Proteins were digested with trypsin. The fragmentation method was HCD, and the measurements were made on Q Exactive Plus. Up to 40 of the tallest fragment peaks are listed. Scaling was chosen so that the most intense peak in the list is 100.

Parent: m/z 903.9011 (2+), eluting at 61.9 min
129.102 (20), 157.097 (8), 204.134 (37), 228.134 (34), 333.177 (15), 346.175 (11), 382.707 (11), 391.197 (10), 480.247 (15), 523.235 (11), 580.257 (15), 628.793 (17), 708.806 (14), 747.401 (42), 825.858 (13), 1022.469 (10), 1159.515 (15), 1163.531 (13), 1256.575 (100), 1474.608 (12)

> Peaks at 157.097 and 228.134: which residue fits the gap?
Taking the difference yields 71.037, in agreement with alanine (A), residue mass 71.037.

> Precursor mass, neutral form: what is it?
Take the m/z, subtract 1.00728, multiply what remains by 2, and you get 1805.788 Da.

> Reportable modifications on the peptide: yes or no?
Yes; carbamidomethylation on C5 and carbamidomethylation on C8.

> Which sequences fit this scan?
GVAYC(+57.02)PHC(+57.02)DGPLFEGK [99%]

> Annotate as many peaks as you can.
- 129.102: a2
- 157.097: b2
- 204.134: y2
- 228.134: b3
- 333.177: y3
- 391.197: b4
- 480.247: y4
- 580.257: y10²⁺
- 628.793: y11²⁺
- 708.806: y12²⁺
- 747.401: y7
- 825.858: y14²⁺
- 1022.469: y9
- 1159.515: y10
- 1256.575: y11
- 1474.608: b13

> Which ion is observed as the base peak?
It is y11 at m/z 1256.575: the last 11 residues (PHCDGPLFEGK), charge 1+.

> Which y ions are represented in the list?
y2, y3, y4, y7, y9, y10, y11, y12 and y14.